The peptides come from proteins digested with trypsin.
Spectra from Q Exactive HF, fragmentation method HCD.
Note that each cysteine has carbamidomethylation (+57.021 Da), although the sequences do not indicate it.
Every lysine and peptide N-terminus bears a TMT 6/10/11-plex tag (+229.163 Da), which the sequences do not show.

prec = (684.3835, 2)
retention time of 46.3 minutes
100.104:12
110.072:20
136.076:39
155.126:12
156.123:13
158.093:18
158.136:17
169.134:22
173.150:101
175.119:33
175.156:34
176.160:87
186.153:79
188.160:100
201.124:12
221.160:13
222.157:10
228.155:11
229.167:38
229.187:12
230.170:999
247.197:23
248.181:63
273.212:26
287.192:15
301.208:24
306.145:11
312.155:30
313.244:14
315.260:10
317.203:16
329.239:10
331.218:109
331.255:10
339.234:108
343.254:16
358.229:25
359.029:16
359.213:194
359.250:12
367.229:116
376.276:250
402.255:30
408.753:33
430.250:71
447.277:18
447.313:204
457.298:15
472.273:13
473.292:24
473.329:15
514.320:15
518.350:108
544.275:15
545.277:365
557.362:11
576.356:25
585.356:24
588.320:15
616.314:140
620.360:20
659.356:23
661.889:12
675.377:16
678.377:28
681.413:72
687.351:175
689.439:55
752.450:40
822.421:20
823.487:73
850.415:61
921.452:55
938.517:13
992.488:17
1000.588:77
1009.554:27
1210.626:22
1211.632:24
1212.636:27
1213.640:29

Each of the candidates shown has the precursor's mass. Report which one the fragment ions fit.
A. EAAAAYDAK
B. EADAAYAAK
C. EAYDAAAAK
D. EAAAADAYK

Choice B, EADAAYAAK. Match counts for b and y ions: 8 for A, 16 for B, 10 for C and 6 for D.

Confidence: 99%
Peak annotations: y1 at 376.276, y2 at 447.313, y3 at 518.350, y4 at 681.413, y5 at 752.450, y6 at 823.487, y7 at 938.517, y8 at 1009.554, b1 at 359.213, b2 at 430.250, b3 at 545.277, b4 at 616.314, b5 at 687.351, b6 at 850.415, b7 at 921.452, b8 at 992.488, y1-17 at 359.250, a1 at 331.218, a2 at 402.255, a4 at 588.320, a5 at 659.356, a6 at 822.421, parent-18(2+) at 675.377, AAY internal at 306.145, immonium Y at 136.076, cleaved tag at 230.170